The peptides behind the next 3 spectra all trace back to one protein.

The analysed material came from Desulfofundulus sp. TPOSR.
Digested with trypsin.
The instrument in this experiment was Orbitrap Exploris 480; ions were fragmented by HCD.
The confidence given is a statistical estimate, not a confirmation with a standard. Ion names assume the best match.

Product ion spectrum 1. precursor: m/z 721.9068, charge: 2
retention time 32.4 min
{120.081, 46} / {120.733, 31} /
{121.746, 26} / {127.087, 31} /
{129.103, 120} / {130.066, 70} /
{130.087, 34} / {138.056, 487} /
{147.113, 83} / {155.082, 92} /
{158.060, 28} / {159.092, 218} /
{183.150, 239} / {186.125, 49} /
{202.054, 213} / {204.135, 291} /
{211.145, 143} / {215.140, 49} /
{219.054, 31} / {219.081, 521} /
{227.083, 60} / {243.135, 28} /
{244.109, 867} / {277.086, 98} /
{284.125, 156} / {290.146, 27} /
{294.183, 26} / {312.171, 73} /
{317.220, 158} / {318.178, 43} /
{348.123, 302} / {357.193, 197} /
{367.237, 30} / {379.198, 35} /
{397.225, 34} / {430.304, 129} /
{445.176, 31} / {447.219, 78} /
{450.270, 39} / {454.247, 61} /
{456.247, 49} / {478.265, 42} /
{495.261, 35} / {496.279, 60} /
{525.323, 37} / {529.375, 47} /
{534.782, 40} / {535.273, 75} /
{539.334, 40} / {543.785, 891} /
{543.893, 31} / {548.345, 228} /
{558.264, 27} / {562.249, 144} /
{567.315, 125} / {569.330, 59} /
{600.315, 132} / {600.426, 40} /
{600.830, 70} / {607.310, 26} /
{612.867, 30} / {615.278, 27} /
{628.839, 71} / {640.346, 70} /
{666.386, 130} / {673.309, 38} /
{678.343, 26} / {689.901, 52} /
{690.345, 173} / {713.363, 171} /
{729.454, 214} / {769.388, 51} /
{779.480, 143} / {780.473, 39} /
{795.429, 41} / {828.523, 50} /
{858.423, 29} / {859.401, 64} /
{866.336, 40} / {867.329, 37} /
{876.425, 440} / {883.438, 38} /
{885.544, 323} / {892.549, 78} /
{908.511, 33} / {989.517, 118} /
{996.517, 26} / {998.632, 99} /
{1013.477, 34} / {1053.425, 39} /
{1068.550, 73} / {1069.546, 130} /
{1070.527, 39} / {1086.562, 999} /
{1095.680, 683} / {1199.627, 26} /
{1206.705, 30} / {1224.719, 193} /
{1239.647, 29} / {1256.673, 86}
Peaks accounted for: y1-H2O (129.103), y1-NH3 (130.087), y1 (147.113), b2-CH4SO (155.082), y2-H2O (186.125), y2 (204.135), b2 (219.081), b3-CH4SO (284.125), y3 (317.220), b3 (348.123), int. PLGV (367.237), y4 (430.304), b4 (445.176), int. PLGVE (496.279), y5 (529.375), y11-H2O(2+) (539.334), y11(2+) (548.345), b5 (558.264), int. PLGVEA (567.315), y12(2+) (612.867), b6 (615.278), prec-CH4SO(2+) (689.901), y7 (729.454), y8 (828.523), y9 (885.544), y10 (998.632), y11 (1095.680), y12-H2O (1206.705), y12 (1224.719)
Plausible peptides:
1. AM(ox)EPLGVEAVIIGK | very high, 99%
Further peaks fit a co-eluting peptide: WGLPIWKDENGK (2+, m/z 721.88): b2 (244.109), y3 (318.178), b3 (357.193), y4 (447.219), b4 (454.247), y5 (562.249), y6 (690.345), y7 (876.425), y9 (1086.562), y11 (1256.673)

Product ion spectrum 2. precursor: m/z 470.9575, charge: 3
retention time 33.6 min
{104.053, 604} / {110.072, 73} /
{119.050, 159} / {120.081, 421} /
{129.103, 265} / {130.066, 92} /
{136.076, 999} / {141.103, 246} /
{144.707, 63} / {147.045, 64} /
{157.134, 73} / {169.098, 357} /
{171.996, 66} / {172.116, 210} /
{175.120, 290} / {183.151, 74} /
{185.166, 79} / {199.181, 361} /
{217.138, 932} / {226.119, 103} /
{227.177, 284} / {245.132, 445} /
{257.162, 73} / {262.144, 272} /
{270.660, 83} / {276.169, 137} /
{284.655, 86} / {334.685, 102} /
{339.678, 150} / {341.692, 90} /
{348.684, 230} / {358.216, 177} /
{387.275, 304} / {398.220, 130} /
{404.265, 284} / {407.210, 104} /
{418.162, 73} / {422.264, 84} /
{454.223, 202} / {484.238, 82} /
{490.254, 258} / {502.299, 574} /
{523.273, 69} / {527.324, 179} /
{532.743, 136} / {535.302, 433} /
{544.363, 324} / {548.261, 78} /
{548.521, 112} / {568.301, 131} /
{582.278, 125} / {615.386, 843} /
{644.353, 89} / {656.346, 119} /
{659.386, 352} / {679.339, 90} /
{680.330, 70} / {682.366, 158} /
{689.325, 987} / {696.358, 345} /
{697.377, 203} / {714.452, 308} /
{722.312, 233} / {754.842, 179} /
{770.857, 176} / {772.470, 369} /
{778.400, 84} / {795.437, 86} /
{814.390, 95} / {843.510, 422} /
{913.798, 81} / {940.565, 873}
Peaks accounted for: imm(M) (104.053), y1-H2O (129.103), a2 (217.138), b2 (245.132), y3-H2O (257.162), b3 (358.216), y8(2+) (422.264), y10(2+) (527.324), y5 (544.363), y6 (659.386), y7 (772.470), y8 (843.510), y9 (940.565)
Plausible peptides:
1. MLIIPAIDLRAGK | very high, 99%

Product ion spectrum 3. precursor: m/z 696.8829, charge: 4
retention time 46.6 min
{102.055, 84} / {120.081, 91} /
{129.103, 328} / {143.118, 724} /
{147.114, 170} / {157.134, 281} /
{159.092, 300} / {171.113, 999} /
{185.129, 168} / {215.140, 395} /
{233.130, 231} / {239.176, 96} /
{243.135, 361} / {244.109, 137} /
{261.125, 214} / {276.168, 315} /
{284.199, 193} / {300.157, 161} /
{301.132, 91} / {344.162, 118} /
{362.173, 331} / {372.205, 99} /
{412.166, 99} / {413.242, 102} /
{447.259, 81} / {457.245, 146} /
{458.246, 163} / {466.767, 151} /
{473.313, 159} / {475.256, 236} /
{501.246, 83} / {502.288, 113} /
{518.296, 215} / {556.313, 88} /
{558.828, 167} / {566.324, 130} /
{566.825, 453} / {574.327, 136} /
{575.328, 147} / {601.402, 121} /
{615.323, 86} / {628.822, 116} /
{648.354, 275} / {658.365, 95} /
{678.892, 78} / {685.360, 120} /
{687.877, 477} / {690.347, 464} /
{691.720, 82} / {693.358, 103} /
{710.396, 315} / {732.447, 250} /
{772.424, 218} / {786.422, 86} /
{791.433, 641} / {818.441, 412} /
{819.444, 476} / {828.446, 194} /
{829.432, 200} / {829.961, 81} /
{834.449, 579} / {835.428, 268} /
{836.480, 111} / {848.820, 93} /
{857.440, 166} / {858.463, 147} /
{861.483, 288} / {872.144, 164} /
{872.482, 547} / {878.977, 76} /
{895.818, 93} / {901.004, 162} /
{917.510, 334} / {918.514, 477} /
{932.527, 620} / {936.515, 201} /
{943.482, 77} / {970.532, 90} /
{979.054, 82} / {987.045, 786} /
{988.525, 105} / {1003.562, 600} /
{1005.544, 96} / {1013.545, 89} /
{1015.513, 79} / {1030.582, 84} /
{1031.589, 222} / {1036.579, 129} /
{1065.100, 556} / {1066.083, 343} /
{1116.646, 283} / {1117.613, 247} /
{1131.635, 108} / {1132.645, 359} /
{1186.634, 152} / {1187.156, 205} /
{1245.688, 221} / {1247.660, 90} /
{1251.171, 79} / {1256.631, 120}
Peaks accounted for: imm(E) (102.055), y1-H2O (129.103), a2 (143.118), y1 (147.114), int. AI-CO (157.134), imm(W) (159.092), b2 (171.113), int. AI (185.129), int. IE-CO (215.140), int. IE (243.135), int. GW (244.109), b3 (284.199), int. IEG (300.157), int. GWG (301.132), b4 (413.242), y9-NH3(2+) (458.246), y9(2+) (466.767), y5 (473.313), y10(2+) (502.288), y11(2+) (558.828), y6 (601.402), y19(3+) (658.365), y21(3+) (710.396), y7 (732.447), y15(2+) (772.424), y23(3+) (791.433), y24(3+) (834.449), y16(2+) (836.480), y8 (861.483), y25(3+) (872.144), y26(3+) (895.818), y17(2+) (901.004), y9 (932.527), y18(2+) (936.515), y19(2+) (987.045), y10 (1003.562), y20(2+) (1036.579), y21(2+) (1065.100), y11 (1116.646), y23(2+) (1186.634), y12 (1245.688), y24(2+) (1251.171)
Plausible peptides:
1. VAIEGWGVTAEKNALELAAEMKGLGVK | very high, 99%

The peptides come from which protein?
1-(5-phosphoribosyl)-5-[(5-phosphoribosylamino)methylideneamino] imidazole-4-carboxamide isomerase (hisA, A0A1M6IUJ5, Desulfofundulus thermosubterraneus).

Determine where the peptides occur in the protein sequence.
MLIIPAIDLRAGK (1-13), VAIEGWGVTAEKNALELAAEMKGLGVK (135-161), AMEPLGVEAVIIGK (210-223).

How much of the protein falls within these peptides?
Coverage = 54/248 residues = 22%.